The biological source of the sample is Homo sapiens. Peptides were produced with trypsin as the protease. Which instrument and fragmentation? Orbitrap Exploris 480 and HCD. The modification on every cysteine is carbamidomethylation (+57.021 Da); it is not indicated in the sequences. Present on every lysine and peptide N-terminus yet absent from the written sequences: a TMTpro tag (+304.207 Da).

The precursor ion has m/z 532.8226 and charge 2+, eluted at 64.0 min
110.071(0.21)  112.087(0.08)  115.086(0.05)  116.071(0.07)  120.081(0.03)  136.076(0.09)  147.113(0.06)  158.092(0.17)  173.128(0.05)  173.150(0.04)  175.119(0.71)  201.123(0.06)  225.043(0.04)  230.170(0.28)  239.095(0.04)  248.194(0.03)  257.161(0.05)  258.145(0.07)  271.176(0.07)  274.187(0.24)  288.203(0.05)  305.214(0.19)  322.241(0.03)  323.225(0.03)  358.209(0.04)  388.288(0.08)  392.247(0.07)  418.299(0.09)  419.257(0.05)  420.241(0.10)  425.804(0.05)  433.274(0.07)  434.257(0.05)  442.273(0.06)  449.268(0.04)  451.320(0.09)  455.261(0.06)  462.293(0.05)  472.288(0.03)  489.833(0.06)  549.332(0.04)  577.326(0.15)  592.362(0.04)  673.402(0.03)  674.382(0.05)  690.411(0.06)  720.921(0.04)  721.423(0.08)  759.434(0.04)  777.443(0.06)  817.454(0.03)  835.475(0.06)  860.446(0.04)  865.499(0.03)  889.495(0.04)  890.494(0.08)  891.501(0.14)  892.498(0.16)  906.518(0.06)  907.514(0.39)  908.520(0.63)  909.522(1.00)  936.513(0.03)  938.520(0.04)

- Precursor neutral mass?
  Mass (neutral) 1063.631 Da, computed as (m/z − 1.00728) × 2.

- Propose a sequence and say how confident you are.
  - SGQLSLR (confidence 98%)

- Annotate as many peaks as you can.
    175.12 y1
  288.20 y2
  673.40 y6
  392.25 b1
  449.27 b2
  577.33 b3
  690.41 b4
  777.44 b5
  158.09 y1-17
  271.18 y2-17
  358.21 y3-17
  759.43 b5-18
  549.33 a3
  112.09 imm. R-17
  305.21 cleaved tag

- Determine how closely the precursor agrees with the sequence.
  The m/z calculates to 532.8228, so the error is -0.4 ppm.

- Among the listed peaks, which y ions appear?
  y1, y2 and y6.

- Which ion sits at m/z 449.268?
  m/z 449.268 is due to b2, that is, the first 2 residues (SG), charge 1+.